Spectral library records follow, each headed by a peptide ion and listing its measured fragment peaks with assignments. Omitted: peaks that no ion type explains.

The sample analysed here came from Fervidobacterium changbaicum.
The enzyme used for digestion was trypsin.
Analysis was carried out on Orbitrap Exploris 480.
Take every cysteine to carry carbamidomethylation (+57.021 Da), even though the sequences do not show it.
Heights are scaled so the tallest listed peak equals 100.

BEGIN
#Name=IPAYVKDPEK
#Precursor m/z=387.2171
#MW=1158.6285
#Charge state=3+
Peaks
129.102, 100 [y(1)-H2O]
130.086, 35 [y(1)-NH3]
136.075, 31 [immonium Y]
147.113, 63 [y(1)]
183.149, 4 [a(2)]
258.146, 8 [y(2)-H2O]
276.156, 6 [y(2)]
332.159, 20 [int(PAY)]
349.521, 6 [y(9) 3+]
355.197, 5 [y(3)-H2O]
373.207, 55 [y(3)]
431.231, 7 [int(PAYV)]
475.253, 8 [y(8) 2+]
488.235, 11 [y(4)]
506.259, 9 [int(YVKD)]
523.780, 20 [y(9) 2+]
616.329, 11 [y(5)]
715.394, 15 [y(6)]
878.459, 25 [y(7)]
949.495, 17 [y(8)]
END
Match confidence: very high, 99%

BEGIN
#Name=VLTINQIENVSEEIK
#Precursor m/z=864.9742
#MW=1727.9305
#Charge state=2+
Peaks
129.102, 3 [y(1)-H2O]
130.086, 2 [y(1)-NH3]
147.113, 7 [y(1)]
185.165, 14 [a(2)]
213.159, 18 [b(2)]
260.197, 5 [y(2)]
296.196, 20 [b(3)-H2O]
314.204, 14 [b(3)]
356.192, 6 [int(INQ)]
389.237, 3 [y(3)]
409.284, 4 [b(4)-H2O]
442.266, 100 [int(LTIN)]
518.289, 4 [y(4)]
605.312, 13 [y(5)]
704.379, 4 [y(6)]
818.422, 8 [y(7)]
929.452, 5 [y(8)-H2O]
947.467, 24 [y(8)]
1060.553, 17 [y(9)]
1171.599, 5 [y(10)-NH3]
1188.615, 8 [y(10)]
1285.612, 5 [y(11)-NH3]
1302.652, 26 [y(11)]
1415.739, 4 [y(12)]
1516.788, 5 [y(13)]
END
Match confidence: very high, 99%